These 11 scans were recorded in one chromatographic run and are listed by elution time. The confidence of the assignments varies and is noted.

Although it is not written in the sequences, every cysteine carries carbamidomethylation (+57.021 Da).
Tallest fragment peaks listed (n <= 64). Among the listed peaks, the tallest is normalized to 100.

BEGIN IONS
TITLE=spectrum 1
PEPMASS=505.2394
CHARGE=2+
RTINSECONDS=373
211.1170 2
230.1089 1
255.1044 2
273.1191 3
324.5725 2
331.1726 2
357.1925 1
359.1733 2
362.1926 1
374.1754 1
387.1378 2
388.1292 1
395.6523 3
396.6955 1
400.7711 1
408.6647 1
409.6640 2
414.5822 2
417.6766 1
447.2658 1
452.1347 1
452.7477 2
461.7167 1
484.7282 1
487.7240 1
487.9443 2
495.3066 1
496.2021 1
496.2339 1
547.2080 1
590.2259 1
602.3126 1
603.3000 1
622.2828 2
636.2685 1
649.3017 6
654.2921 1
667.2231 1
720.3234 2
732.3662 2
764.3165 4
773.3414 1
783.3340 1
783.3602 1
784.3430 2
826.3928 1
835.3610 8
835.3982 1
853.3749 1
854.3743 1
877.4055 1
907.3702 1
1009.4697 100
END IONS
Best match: AREYEADR
Match confidence: 60%
Also possible: n/a
Fragment matches:
* 1009.4697 = p
* 835.3610 = b7
* 649.3017 = b5
* 764.3165 = y6-H2O
* 273.1191 = y2-NH3
* 409.6640 = b7-NH3++
* 720.3234 = b6
* 211.1170 = b2-NH3
* 496.2339 = p-H2O++
* 636.2685 = y5-NH3
* 357.1925 = b3

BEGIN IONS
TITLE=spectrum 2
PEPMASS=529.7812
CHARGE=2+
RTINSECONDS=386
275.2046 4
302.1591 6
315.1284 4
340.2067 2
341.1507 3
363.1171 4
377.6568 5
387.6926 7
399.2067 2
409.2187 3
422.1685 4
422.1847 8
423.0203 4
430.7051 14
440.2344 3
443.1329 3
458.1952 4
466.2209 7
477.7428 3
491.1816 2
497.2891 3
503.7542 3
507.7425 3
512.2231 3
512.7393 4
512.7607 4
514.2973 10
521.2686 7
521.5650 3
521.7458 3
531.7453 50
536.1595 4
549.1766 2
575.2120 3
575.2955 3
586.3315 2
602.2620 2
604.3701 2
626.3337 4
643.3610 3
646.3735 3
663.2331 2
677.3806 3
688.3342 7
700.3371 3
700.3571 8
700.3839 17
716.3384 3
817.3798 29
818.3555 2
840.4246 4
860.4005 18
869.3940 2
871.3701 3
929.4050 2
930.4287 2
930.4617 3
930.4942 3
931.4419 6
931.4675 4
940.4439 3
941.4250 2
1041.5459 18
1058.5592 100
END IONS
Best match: KIEGGQEAAR
Match confidence: 45%
Also possible: n/a
Fragment matches:
* 1058.5592 = p
* 817.3798 = y8
* 521.2686 = p-NH3++
* 688.3342 = y7
* 931.4675 = y9 M+1
* 930.4617 = y9

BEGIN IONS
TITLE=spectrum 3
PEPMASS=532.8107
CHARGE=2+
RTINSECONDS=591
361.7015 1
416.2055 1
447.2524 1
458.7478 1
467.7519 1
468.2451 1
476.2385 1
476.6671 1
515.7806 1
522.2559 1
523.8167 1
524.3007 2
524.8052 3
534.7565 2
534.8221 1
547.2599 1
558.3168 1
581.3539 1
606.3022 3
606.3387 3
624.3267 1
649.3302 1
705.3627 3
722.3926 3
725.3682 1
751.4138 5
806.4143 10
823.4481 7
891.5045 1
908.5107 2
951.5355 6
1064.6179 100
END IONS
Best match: LKTVYRER
Match confidence: 80%
Also possible: n/a
Fragment matches:
* 1064.6179 = p
* 806.4143 = y6-NH3
* 823.4481 = y6
* 951.5355 = y7
* 606.3022 = y4-NH3
* 524.8052 = p-NH3++ M+1
* 722.3926 = y5
* 705.3627 = y5-NH3
* 524.3007 = p-NH3++
* 467.7519 = y7-NH3++
* 523.8167 = p-H2O++
* 361.7015 = y5++

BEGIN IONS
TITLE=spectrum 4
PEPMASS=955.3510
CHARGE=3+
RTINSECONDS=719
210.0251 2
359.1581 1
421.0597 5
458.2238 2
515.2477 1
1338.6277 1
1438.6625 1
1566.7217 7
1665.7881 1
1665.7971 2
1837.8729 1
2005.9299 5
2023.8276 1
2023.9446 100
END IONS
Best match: not identified

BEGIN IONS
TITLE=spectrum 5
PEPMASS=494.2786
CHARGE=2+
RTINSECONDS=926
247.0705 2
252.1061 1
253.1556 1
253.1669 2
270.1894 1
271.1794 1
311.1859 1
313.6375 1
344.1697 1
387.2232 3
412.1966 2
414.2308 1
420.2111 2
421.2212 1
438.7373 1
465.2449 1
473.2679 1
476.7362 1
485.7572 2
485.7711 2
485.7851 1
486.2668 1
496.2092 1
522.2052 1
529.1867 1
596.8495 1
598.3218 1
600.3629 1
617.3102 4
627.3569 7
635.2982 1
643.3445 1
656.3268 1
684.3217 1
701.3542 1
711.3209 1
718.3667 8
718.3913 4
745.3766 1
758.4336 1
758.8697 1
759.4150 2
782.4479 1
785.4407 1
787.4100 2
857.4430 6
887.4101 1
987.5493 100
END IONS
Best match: LRTAANWR
Match confidence: 65%
Also possible: n/a
Fragment matches:
* 987.5493 = p
* 718.3667 = y6
* 627.3569 = b6
* 857.4430 = y7-NH3
* 617.3102 = y5
* 253.1669 = b2-NH3
* 485.7711 = p-NH3++
* 344.1697 = y2-NH3
* 270.1894 = b2

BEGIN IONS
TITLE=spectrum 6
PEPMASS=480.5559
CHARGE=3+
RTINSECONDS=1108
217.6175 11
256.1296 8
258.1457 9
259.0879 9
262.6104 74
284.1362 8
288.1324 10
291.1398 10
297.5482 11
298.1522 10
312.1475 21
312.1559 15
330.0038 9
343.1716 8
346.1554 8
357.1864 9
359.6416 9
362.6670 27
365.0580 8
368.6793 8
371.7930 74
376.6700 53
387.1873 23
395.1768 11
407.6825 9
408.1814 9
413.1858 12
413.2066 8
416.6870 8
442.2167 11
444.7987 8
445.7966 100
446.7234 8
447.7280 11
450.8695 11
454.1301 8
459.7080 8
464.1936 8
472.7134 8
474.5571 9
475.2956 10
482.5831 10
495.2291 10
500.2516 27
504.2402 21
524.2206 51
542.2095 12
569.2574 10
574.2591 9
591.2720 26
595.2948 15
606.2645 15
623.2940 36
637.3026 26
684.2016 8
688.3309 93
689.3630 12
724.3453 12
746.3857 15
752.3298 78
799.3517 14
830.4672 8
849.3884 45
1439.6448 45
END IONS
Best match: DHRDVEPWEEK
Match confidence: 90%
Also possible: n/a
Fragment matches:
* 688.3309 = y5
* 752.3298 = b6
* 262.6104 = b4++
* 376.6700 = b6++
* 524.2206 = b4
* 1439.6448 = p
* 849.3884 = b7
* 623.2940 = b5
* 591.2720 = y4
* 387.1873 = y3-H2O
* 312.1475 = b5++
* 595.2948 = a5
* 606.2645 = b5-NH3
* 799.3517 = y6-H2O
* 442.2167 = y10+++
* 474.5571 = p-H2O+++
* 258.1457 = y2-H2O
* 574.2591 = y4-NH3
* 416.6870 = b7-NH3++

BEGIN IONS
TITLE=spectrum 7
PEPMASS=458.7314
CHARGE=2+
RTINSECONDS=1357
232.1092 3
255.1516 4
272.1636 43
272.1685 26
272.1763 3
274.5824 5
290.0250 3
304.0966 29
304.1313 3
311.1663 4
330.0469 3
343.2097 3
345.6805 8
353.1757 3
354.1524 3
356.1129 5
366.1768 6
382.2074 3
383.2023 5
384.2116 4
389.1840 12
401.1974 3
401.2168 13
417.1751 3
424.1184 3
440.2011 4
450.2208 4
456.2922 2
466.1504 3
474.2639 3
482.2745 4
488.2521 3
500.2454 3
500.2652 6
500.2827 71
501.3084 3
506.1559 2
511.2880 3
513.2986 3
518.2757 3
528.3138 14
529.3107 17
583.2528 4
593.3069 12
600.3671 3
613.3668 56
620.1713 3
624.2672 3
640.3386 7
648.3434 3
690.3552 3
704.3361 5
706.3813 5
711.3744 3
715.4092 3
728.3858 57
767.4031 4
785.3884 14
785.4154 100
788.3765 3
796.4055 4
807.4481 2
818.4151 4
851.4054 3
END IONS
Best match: no reliable match

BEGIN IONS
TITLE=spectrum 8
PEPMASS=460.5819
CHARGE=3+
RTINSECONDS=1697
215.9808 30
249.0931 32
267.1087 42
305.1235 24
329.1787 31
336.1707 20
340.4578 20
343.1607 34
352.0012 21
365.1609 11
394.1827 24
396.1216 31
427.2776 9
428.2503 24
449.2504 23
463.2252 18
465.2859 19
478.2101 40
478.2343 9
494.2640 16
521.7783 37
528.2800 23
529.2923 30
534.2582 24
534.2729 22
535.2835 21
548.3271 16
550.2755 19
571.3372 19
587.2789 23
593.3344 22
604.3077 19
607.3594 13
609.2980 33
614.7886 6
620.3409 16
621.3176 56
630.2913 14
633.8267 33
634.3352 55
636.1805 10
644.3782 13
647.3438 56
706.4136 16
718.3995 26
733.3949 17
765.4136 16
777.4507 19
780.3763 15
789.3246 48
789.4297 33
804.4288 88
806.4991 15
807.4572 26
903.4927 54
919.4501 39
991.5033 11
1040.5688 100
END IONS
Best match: IPEHVALAAEAMK
Match confidence: 99%
Also possible: n/a
Fragment matches:
* 1040.5688 = y10
* 804.4288 = y8
* 647.3438 = b6
* 903.4927 = y9
* 343.1607 = AAEA internal
* 633.8267 = y12++
* 733.3949 = y7
* 478.2343 = y4

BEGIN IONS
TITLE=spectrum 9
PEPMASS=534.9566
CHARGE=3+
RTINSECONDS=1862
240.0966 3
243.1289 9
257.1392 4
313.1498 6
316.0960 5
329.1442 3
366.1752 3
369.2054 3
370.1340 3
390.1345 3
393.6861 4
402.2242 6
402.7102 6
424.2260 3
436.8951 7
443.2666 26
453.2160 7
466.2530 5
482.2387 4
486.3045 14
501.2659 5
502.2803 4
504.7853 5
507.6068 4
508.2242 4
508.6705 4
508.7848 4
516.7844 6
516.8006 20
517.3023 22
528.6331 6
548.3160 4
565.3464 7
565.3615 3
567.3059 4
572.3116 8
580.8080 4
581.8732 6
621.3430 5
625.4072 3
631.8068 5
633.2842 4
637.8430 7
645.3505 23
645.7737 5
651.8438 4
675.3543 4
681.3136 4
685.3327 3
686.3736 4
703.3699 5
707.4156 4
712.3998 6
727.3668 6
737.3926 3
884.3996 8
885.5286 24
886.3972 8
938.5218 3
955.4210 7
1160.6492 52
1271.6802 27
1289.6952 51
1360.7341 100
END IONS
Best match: ELAEQFGVSRPTLR
Match confidence: 90%
Also possible: n/a
Fragment matches:
* 1360.7341 = y12
* 1160.6492 = y10
* 1289.6952 = y11
* 1271.6802 = y11-H2O
* 443.2666 = y8++
* 885.5286 = y8
* 645.3505 = y11++
* 517.3023 = y9++ M+1
* 516.8006 = y9++
* 486.3045 = y4
* 572.3116 = y10-NH3++
* 329.1442 = AEQ internal

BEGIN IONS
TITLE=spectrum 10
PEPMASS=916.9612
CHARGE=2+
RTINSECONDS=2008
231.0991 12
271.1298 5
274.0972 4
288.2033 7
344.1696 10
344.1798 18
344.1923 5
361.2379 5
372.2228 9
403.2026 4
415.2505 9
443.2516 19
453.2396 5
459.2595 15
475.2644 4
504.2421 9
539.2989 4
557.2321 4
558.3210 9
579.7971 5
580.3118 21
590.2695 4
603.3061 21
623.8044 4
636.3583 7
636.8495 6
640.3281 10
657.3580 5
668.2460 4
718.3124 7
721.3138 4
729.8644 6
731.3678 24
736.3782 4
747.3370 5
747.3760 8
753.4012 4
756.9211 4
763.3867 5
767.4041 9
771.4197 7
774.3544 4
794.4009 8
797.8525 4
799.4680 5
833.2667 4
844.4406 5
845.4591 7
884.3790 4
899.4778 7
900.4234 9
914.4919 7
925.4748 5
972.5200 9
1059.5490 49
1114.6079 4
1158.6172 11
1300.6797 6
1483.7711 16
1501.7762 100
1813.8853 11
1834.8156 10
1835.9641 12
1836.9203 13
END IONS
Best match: not identified
A peptide near this m/z would explain some peaks: LMESAGETVDLQVSPQK/2 at m/z 916.46, with y3 372.2228, y4 459.2595, y5 558.3210, b7 718.3124, y7 799.4680, y8 914.4919, y10 1114.6079, y12 1300.6797

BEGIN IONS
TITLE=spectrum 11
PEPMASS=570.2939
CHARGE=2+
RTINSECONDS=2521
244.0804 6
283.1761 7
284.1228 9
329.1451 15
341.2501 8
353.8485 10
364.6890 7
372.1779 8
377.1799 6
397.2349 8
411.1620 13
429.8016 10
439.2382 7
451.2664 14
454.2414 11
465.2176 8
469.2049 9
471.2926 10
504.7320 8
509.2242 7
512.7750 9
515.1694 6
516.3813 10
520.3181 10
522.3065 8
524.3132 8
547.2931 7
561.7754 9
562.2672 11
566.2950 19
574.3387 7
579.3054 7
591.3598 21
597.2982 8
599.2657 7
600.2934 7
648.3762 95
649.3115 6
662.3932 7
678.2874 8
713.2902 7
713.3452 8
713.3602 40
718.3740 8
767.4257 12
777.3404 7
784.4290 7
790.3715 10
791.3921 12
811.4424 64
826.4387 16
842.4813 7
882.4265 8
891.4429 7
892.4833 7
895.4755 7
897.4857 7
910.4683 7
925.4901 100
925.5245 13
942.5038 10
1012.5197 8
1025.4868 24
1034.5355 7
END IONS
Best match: unknown

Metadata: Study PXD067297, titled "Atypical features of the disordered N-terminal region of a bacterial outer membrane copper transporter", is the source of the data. The sample was sourced from Caulobacter vibrioides NA1000. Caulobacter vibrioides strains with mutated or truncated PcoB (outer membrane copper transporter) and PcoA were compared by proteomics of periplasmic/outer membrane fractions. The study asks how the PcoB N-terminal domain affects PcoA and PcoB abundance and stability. Sample conditions: strain: NA1000; medium: PYE. Enzyme used for proteolysis: trypsin. Tandem mass spectra were obtained on timsTOF Pro.